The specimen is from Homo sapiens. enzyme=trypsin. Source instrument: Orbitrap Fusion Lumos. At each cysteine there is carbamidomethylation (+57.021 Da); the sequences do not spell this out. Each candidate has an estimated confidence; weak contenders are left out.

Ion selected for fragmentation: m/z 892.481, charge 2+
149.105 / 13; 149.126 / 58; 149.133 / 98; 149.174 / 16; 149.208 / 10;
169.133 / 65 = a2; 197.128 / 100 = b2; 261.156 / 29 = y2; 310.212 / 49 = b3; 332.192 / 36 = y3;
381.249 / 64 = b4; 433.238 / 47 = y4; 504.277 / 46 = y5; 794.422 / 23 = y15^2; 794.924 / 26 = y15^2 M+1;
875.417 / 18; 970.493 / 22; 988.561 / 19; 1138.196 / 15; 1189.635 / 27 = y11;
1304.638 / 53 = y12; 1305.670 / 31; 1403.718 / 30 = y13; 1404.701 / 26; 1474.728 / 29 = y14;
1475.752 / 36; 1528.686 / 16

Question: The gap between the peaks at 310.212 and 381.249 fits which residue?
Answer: Measured gap 71.037 versus residue mass 71.037: a match to alanine (A).

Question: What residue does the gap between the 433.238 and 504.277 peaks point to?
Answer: Between the peaks lies a gap of 71.039, matching alanine (A), for which the residue mass is 71.037.

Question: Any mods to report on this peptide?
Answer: No modification to report.

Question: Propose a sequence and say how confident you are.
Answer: PVIAVDSDKNQLATANK (confidence 99%)

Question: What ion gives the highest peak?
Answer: For m/z 197.128, the assignment is b2: the first 2 residues (PV), charge 1+.

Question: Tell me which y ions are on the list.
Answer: y2, y3, y4, y5, y11, y12, y13, y14 and y15.